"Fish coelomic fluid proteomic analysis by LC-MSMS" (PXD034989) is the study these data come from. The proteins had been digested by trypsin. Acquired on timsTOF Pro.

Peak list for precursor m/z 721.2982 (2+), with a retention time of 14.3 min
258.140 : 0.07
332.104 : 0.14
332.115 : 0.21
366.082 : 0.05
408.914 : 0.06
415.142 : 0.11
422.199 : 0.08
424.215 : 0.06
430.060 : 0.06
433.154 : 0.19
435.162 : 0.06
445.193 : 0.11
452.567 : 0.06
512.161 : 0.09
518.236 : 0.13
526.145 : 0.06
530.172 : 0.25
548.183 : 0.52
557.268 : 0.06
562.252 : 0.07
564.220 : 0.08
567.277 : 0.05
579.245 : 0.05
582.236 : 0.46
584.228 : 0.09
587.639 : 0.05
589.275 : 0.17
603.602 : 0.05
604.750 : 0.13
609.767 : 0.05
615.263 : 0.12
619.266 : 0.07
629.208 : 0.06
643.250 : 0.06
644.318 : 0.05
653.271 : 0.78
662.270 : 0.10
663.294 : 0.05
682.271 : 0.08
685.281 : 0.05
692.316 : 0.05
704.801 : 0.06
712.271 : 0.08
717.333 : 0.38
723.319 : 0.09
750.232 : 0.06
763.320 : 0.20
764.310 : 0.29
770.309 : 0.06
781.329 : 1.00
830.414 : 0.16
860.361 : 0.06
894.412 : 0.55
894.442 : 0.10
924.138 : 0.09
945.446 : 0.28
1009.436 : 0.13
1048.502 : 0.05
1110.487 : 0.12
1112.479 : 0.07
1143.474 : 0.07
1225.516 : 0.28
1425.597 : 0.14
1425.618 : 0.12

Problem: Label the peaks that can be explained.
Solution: 332.104 [b3]; 415.142 [b4-H2O]; 422.199 [y4]; 433.154 [b4]; 445.193 [int DTDI]; 518.236 [y5-CH4SO]; 530.172 [b5-H2O]; 548.183 [b5]; 582.236 [y5]; 589.275 [y6-CH4SO]; 604.750 [y11-NH3++]; 643.250 [b6-H2O]; 653.271 [y6]; 717.333 [y7-CH4SO]; 764.310 [y7-NH3]; 781.329 [y7]; 830.414 [y8-CH4SO]; 860.361 [b8]; 894.412 [y8]; 945.446 [y9-CH4SO]; 1009.436 [y9]; 1110.487 [y10]; 1225.516 [y11]

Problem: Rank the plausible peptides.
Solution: SEDTDIQAC(cam)GM(ox)AK (99%)

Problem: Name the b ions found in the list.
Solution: b3, b4, b5 and b8.

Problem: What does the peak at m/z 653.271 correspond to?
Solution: The identity of the m/z 653.271 peak is y6: the last 6 residues (ACGMAK), charge 1+.